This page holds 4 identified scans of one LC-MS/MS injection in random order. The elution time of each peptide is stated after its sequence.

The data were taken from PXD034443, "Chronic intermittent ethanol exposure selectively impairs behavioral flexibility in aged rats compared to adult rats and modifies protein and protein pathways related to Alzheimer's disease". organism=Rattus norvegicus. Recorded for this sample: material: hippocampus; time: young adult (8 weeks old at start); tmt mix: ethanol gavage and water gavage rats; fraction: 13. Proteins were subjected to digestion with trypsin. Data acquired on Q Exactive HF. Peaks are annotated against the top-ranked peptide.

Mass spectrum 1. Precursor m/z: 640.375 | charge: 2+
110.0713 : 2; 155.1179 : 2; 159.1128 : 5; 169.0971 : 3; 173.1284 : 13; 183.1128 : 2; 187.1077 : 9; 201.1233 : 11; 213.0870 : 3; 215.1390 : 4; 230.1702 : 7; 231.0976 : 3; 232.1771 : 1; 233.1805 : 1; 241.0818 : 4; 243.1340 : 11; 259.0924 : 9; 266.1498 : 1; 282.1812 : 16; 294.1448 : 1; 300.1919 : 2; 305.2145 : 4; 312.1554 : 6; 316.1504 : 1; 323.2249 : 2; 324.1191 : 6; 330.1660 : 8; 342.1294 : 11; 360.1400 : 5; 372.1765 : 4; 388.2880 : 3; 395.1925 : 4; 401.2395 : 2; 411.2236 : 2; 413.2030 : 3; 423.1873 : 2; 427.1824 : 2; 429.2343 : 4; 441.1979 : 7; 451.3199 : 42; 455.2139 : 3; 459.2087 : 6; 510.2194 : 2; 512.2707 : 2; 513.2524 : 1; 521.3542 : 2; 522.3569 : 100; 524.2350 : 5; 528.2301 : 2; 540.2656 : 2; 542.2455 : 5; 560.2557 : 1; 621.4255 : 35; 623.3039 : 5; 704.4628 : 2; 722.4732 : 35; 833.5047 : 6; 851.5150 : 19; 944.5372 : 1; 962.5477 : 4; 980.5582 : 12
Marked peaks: 159.1128 a2 | 169.0971 b2-H2O | 173.1284 internal SI-CO | 183.1128 internal SI-H2O | 187.1077 b2 | 201.1233 internal SI | 213.0870 internal ET-H2O | 215.1390 internal IE-CO | 231.0976 internal ET | 241.0818 internal EE-H2O | 243.1340 internal IE | 259.0924 internal EE | 282.1812 b3-H2O | 300.1919 b3 | 305.2145 tag ion | 312.1554 internal SIE-H2O | 330.1660 internal SIE | 342.1294 internal EET-H2O | 360.1400 internal EET | 372.1765 internal IEE | 401.2395 a4 | 411.2236 b4-H2O | 429.2343 b4 | 451.3199 y1 | 459.2087 internal SIEE | 522.3569 y2 | 540.2656 b5-H2O | 621.4255 y3 | 704.4628 y4-H2O | 722.4732 y4 | 833.5047 y5-H2O | 851.5150 y5 | 962.5477 y6-H2O | 980.5582 y6
Hits:
1. VSIEETVAK(tmtpro) 99%
Recorded at 45.1 min

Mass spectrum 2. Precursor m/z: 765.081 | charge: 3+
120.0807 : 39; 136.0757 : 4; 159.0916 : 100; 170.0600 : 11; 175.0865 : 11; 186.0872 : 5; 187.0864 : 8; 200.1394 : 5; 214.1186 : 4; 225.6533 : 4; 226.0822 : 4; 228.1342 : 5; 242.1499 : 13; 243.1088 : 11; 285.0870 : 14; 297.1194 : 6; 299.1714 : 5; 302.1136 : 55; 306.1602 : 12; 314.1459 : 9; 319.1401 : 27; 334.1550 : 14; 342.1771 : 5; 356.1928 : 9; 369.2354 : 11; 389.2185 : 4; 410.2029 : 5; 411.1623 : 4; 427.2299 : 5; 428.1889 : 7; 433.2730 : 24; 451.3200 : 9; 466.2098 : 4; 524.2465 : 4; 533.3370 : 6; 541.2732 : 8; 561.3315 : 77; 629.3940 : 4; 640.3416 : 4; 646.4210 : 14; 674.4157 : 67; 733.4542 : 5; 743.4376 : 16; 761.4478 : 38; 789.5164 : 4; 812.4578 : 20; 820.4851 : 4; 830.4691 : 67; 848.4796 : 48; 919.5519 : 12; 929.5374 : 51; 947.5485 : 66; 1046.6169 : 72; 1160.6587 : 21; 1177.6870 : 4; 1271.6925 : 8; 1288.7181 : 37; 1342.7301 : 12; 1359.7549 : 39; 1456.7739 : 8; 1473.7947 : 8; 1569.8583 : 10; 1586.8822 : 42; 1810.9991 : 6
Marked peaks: 120.0807 immonium F | 159.0916 immonium W | 186.0872 internal AN | 200.1394 internal NL-CO | 214.1186 internal VN | 228.1342 internal NL | 242.1499 internal QI | 243.1088 internal NQ | 299.1714 internal ANL | 302.1136 y2-NH3 | 306.1602 internal FW-CO | 314.1459 internal NQA | 319.1401 y2 | 334.1550 internal FW | 342.1771 internal VNQ | 356.1928 internal NLQ | 389.2185 internal QLF | 427.2299 internal QANL | 428.1889 internal NQAN | 433.2730 b1 | 466.2098 y3 | 533.3370 a2 | 561.3315 b2 | 646.4210 a3 | 674.4157 b3 | 733.4542 a4 | 743.4376 b4-H2O | 761.4478 b4 | 820.4851 a5 | 830.4691 b5-H2O | 848.4796 b5 | 919.5519 a6 | 929.5374 b6-H2O | 947.5485 b6 | 1046.6169 b7 | 1160.6587 b8 | 1271.6925 b9-NH3 | 1288.7181 b9 | 1342.7301 b10-NH3 | 1359.7549 b10 | 1456.7739 b11-NH3 | 1473.7947 b11 | 1569.8583 b12-NH3 | 1586.8822 b12 | 1810.9991 b14-NH3
Hits:
1. (tmtpro)-QQISSVVNQANLQLFWN 99%
Recorded at 102.3 min

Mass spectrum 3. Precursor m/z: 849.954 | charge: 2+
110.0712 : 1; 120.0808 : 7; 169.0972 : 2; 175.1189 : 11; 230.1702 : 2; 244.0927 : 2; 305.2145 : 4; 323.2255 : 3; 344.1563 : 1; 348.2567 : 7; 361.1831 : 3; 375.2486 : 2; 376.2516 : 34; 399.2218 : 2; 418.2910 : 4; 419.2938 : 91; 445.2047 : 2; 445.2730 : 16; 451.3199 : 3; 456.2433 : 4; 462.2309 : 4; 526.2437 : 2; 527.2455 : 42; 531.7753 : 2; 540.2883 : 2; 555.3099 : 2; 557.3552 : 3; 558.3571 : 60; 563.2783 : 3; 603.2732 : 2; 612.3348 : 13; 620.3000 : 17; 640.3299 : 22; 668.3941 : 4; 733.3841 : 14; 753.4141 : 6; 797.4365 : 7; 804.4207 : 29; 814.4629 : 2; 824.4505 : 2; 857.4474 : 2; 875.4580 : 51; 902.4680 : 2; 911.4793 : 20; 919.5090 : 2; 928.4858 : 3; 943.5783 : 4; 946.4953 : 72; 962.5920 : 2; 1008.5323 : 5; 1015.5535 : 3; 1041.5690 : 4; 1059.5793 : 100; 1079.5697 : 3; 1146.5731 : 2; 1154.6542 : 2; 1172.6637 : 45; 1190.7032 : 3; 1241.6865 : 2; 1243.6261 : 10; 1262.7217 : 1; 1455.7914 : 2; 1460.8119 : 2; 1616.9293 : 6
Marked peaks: 175.1189 y1 | 305.2145 tag ion | 344.1563 y3-NH3 | 348.2567 a1 | 361.1831 y3 | 376.2516 b1 | 445.2047 y4-NH3 | 462.2309 y4 | 527.2455 b2 | 563.2783 y5 | 603.2732 y6-NH3 | 612.3348 a3 | 620.3000 y6 | 640.3299 b3 | 733.3841 y7 | 753.4141 b4 | 804.4207 y8 | 824.4505 b5 | 857.4474 y9-H2O | 875.4580 y9 | 928.4858 y10-H2O | 946.4953 y10 | 1041.5690 y11-H2O | 1059.5793 y11 | 1154.6542 y12-H2O | 1172.6637 y12
Hits:
1. (tmtpro)-AC(triox)LLAAALGTTGER 90%
Recorded at 103.6 min

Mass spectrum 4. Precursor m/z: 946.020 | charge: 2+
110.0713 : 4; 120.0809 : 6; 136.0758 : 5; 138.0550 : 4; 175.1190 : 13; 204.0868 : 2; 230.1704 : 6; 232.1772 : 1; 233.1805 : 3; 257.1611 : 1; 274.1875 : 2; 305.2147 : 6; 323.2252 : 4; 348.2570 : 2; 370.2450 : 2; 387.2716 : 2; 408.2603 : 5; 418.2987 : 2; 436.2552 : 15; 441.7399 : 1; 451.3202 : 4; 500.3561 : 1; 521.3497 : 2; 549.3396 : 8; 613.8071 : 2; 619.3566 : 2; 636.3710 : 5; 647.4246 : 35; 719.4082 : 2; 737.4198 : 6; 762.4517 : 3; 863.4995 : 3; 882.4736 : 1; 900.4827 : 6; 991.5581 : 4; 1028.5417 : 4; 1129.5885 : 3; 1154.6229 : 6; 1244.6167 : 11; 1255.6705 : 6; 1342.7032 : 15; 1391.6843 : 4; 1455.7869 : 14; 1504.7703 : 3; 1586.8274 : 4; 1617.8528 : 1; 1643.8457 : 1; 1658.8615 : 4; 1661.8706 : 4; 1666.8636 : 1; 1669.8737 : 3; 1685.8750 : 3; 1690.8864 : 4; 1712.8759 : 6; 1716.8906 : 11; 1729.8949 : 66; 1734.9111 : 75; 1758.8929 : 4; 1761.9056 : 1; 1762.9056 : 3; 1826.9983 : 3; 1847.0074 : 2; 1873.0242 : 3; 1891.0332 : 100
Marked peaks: 120.0809 immonium F | 136.0758 immonium Y | 175.1190 y1 | 257.1611 y2-NH3 | 274.1875 y2 | 305.2147 tag ion | 370.2450 y3-NH3 | 387.2716 y3 | 408.2603 a1 | 436.2552 b1 | 500.3561 y4 | 521.3497 a2 | 549.3396 b2 | 636.3710 b3 | 647.4246 y5 | 719.4082 b4-H2O | 737.4198 b4 | 762.4517 y6 | 863.4995 y7 | 882.4736 b5-H2O | 900.4827 b5 | 991.5581 y8 | 1028.5417 b6 | 1129.5885 b7 | 1154.6229 y9 | 1244.6167 b8 | 1255.6705 y10 | 1342.7032 y11 | 1391.6843 b9 | 1455.7869 y12 | 1504.7703 b10 | 1617.8528 b11 | 1891.0332 precursor
Hits:
1. (tmtpro)-MLSTYQTDFILVR 99%
Recorded at 89.9 min